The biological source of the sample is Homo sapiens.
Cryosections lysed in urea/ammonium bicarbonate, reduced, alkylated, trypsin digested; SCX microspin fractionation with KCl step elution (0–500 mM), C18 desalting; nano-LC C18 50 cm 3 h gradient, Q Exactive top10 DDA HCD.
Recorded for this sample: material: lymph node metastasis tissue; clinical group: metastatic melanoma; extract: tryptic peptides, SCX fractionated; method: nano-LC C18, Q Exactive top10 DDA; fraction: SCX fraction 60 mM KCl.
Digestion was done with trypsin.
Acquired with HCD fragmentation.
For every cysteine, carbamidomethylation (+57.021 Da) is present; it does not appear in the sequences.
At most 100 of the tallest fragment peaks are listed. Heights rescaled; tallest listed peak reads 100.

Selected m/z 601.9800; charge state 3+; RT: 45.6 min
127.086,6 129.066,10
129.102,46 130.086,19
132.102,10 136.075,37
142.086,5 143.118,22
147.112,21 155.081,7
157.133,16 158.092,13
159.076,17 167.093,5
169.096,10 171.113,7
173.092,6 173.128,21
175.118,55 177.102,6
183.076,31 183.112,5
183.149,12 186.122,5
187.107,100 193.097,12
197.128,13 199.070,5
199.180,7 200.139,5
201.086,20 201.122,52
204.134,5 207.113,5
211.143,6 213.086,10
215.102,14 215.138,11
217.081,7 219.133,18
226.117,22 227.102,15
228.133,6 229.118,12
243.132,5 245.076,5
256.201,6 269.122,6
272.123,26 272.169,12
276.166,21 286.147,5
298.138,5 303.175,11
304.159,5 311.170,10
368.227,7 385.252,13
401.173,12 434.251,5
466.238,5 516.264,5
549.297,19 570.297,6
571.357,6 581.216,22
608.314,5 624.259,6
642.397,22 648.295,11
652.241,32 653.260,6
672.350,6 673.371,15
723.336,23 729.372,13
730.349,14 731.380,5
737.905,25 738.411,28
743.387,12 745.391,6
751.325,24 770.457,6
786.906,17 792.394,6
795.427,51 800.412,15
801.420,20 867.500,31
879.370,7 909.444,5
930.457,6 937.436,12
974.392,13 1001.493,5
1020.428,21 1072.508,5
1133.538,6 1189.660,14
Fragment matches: y1 +R 175.118, y3 +PL 385.252, y5 +SV 571.357, y6 +A 642.397, y7 +Q 770.457, y8 +P 867.500, y8++ 434.251, y11 +PPQ 1189.660, y13++ +ER 737.905, y14++ +N[Deamidated] 795.427, b2 +DV 215.102, b8 937.436, y1-NH3 158.092, y3-NH3 368.227, y14-NH3++ 786.906, a2 187.107, a8 909.444, y13++ M+1 738.411
First choice: DVN[Deamidated]ERPPQPQASVPLR
Posterior probability: 80%
Other candidates: DVNERPPQ[Deamidated]PQASVPLR [5%]
These differ only in where the modification sits.
Protein match: Chondroitin sulfate proteoglycan 4 (CSPG4, Q6UVK1)
Species: Homo sapiens